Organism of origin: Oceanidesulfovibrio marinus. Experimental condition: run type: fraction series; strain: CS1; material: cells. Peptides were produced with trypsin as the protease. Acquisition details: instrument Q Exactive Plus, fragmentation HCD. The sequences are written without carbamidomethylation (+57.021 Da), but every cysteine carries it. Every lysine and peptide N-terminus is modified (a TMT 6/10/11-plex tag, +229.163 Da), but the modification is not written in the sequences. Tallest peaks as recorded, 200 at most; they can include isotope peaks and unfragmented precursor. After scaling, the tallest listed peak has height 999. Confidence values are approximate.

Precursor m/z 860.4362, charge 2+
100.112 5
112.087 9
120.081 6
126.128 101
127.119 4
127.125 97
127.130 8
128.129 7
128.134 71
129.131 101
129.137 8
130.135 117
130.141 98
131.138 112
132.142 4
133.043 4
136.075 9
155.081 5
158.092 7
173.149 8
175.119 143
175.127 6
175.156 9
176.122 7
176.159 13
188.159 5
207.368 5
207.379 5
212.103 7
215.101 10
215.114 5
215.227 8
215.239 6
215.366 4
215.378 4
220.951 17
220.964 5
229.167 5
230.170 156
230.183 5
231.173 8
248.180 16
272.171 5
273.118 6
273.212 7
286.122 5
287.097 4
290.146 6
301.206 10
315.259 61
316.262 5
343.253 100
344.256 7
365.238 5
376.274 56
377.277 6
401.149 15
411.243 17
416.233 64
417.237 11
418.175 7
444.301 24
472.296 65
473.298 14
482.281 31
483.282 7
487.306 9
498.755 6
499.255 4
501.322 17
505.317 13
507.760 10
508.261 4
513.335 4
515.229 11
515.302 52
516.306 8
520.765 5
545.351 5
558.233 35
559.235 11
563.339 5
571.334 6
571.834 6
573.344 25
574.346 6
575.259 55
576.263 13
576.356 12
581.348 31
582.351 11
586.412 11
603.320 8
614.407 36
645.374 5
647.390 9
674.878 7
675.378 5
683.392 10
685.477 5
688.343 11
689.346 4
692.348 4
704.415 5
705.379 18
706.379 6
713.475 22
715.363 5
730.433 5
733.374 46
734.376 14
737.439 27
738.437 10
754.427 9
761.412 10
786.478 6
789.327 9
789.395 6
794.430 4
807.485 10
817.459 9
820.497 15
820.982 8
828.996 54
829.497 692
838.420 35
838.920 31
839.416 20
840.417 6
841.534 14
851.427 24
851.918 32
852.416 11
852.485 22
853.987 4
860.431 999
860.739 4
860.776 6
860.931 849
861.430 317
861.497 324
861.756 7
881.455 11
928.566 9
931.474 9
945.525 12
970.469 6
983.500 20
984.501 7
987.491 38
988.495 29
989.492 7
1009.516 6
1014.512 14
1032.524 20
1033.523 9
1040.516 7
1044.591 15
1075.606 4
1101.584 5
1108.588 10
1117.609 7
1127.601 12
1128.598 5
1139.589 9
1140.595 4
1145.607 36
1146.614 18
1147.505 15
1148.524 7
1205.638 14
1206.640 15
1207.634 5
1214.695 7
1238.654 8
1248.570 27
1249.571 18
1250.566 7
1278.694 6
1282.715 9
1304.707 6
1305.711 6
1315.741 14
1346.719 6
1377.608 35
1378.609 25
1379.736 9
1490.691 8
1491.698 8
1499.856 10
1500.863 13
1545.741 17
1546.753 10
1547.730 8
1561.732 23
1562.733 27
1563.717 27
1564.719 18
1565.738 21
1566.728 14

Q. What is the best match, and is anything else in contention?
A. IETCPTTLPGMDR
Confidence in the match: 99%

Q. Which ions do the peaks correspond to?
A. immonium R-NH3 = 112.09 | reporter ion = 126.13 | reporter ion = 127.12 | reporter ion = 127.13 | reporter ion = 127.13 | reporter ion = 128.13 | reporter ion = 128.13 | reporter ion = 129.13 | reporter ion = 129.14 | reporter ion = 130.14 | reporter ion = 130.14 | reporter ion = 131.14 | reporter ion 13C = 132.14 | immonium C(cam) = 133.04 | y1-NH3 = 158.09 | y1 = 175.12 | y1 13C = 176.12 | whole tag = 230.17 | whole tag 13C = 231.17 | y2-NH3 = 273.12 | internal PGM = 286.12 | y2 = 290.15 | a1 = 315.26 | a1 13C = 316.26 | b1 = 343.25 | b1 13C = 344.26 | internal PGMD = 401.15 | a2 = 444.30 | b2 = 472.30 | b2 13C = 473.30 | a3 = 545.35 | y5-NH3 = 558.23 | y5-NH3 13C = 559.24 | b3 = 573.34 | b3 13C = 574.35 | y5 = 575.26 | y5 13C = 576.26 | y6 = 688.34 | y6 13C = 689.35 | a4 = 705.38 | a4 13C = 706.38 | b4-H2O = 715.36 | b4 = 733.37 | b4 13C = 734.38 | y7 = 789.40 | prec-H2O(2+) = 851.43 | prec-NH3(2+) = 851.92 | prec-NH3(2+) 13C = 852.42 | prec(2+) = 860.43 | prec(2+) 13C = 860.93 | prec(2+) 13C2 = 861.43 | b6 = 931.47 | y9-NH3 = 970.47 | y9 = 987.49 | y9 13C = 988.50 | y9 13C2 = 989.49 | b7-H2O = 1014.51 | b7 = 1032.52 | b7 13C = 1033.52 | a8 = 1117.61 | b8-H2O = 1127.60 | b8-H2O 13C = 1128.60 | b8 = 1145.61 | b8 13C = 1146.61 | y11 = 1248.57 | y11 13C = 1249.57 | y11 13C2 = 1250.57 | y12 = 1377.61 | y12 13C = 1378.61 | b12 = 1545.74 | b12 13C = 1546.75